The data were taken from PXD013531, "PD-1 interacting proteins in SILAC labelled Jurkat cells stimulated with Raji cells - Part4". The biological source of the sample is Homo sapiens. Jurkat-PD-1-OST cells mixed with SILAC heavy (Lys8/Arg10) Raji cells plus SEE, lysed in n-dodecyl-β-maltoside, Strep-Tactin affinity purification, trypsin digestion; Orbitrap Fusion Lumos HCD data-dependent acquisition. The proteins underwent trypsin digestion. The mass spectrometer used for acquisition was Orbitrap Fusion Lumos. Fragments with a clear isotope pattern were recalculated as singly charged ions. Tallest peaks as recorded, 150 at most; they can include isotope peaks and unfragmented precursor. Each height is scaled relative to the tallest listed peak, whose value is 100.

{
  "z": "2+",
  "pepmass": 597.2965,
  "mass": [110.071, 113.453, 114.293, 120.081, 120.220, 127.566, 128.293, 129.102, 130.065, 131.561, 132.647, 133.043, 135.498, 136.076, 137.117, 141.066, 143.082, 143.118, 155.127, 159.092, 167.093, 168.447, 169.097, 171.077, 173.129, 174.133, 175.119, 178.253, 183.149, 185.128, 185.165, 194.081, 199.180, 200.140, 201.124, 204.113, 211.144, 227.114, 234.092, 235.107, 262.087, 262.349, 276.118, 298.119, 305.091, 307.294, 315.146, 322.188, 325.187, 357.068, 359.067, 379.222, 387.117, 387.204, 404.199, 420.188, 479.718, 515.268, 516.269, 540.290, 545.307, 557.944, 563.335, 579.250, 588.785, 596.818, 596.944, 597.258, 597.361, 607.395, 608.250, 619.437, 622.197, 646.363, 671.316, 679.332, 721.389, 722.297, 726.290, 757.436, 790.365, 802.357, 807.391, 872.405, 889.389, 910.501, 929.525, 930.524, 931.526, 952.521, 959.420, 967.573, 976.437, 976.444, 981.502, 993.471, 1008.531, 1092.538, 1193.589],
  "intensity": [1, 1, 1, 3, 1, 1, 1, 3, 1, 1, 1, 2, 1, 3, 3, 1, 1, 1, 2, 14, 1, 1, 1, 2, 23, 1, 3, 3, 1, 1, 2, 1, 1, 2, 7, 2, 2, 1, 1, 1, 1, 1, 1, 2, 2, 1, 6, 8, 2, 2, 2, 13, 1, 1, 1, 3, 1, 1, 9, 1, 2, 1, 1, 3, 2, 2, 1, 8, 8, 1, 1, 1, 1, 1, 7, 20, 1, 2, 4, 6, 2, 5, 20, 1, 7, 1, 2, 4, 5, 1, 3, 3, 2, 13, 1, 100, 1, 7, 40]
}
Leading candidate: TVWQYH[+57.0215]FR
P(correct): 0.90
Other candidates: none found
Elemental formula: C57H76N16O13
Calculated mass: 1192.5778 Da
Precursor mass error: +0.6 ppm
Share of listed intensity explained: 65%
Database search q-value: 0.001
Protein: Tyrosine-protein phosphatase non-receptor type 11 (PTPN11, Q06124)
Residues: 414-421
Measured neutral mass: 1192.578 Da
Residues whose order the peaks leave open: none
Annotated peaks: 110.071 H immonium, 120.081 F immonium, 136.076 Y immonium, 159.092 W immonium, 173.129 a2, 174.133 a2 M+1, 175.119 y1, 201.124 b2, 315.146 internal WQ, 322.188 y2, 387.204 b3, 404.199 y5++, 516.269 y3, 588.785 precursor-NH3++, 679.332 y4, 790.365 y5-NH3, 807.391 y5, 872.405 b6, 976.444 y6-NH3, 993.471 y6, 1092.538 y7, 1193.589 precursor